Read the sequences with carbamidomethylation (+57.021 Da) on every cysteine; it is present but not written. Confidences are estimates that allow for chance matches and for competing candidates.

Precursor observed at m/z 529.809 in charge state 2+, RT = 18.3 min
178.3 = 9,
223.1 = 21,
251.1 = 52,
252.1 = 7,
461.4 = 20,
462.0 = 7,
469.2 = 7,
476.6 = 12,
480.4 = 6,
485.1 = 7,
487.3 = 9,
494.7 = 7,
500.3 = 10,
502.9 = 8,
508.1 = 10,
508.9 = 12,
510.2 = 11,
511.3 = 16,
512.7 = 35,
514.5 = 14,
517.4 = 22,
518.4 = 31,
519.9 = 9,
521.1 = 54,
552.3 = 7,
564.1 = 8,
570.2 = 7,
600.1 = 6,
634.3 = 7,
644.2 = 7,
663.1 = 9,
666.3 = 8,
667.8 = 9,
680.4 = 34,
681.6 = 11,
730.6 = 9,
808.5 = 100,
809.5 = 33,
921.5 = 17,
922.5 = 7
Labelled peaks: 552.3 [y4], 680.4 [y5 +Q], 808.5 [y6 +K], 921.5 [y7 +L], 461.4 [y7++], 251.1 [b2 +HL], 223.1 [a2], 521.1 [precursor-H2O++], 809.5 [y6 13C], 922.5 [y7 13C]
Rank 1: HLKQTYIR
Certainty: 99%
Mods: none; Calculated monoisotopic mass: 1057.6033 Da; Bonds covered: 4 of 7; Protein match: Myosin-binding protein C, slow-type (Mybpc1, A0A571BEN1); Residues: 813-820; Organism: Mus musculus

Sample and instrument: The specimen is from Mus musculus. Recorded for this sample: strain: C57BL/6J; material: soleus muscle; treatment: hypergravity. Protease used: trypsin. The experiment used LTQ Orbitrap Elite as its mass spectrometer. Fragments were measured at unit resolution, so match them within 0.5 m/z.